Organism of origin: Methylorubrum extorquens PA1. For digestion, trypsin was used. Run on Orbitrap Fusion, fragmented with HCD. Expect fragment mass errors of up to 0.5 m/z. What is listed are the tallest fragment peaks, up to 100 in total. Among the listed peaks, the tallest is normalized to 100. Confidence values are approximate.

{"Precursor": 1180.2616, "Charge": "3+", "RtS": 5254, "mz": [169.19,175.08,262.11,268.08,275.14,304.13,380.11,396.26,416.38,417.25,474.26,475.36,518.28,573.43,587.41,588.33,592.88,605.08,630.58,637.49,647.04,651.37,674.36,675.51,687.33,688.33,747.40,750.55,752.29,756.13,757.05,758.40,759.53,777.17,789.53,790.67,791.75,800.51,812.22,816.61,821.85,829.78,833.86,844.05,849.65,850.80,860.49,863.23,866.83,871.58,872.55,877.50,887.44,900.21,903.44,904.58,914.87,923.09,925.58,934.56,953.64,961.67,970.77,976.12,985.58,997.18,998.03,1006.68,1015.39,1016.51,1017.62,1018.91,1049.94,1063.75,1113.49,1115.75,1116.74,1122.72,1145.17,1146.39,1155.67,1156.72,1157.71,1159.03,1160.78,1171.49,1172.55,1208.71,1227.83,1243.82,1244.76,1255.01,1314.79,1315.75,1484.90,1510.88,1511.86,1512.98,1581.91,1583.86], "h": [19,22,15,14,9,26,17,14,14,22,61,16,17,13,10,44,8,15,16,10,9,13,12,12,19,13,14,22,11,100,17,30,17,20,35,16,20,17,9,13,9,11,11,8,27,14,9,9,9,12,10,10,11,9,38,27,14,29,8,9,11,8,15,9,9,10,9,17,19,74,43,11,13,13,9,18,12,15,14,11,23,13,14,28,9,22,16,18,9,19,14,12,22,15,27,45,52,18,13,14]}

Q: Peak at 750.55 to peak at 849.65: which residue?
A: Measured gap 99.10 versus residue mass 99.07: a match to valine (V).

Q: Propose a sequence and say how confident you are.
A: LTGEHLVVSNASC[Carbamidomethyl]TTNC[Carbamidomethyl]LAPVAQVLNDTVGIER 0.99

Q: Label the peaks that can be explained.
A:
* 756.13 = y14++
* 1016.51 = y9
* 474.26 = y4
* 1511.86 = y14 isotope
* 1510.88 = y14
* 1017.62 = y9 isotope
* 903.44 = y8
* 789.53 = y7
* 923.09 = b17++
* 849.65 = b8
* 904.58 = y8 isotope
* 304.13 = y2
* 750.55 = b7
* 1314.79 = y12
* 175.08 = y1
* 417.25 = y3
* 1243.82 = y11
* 1015.39 = b19++
* 1115.75 = y10
* 1208.71 = b12
* 475.36 = y4 isotope
* 790.67 = y7 isotope
* 1315.75 = y12 isotope
* 605.08 = b12++
* 850.80 = b8 isotope
* 1244.76 = y11 isotope
* 573.43 = y5
* 651.37 = b6
* 1581.91 = y15
* 1063.75 = b20++
* 674.36 = y6
* 1116.74 = y10 isotope

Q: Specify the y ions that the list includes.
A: y1, y2, y3, y4, y5, y6, y7, y8, y9, y10, y11, y12, y14 and y15.

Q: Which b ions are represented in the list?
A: b6, b7, b8, b12, b17, b19 and b20.

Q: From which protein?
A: Glyceraldehyde-3-phosphate dehydrogenase (gapA, A0A1P8QU99), residues 141 to 173; it is shared, with other genes numbering 1.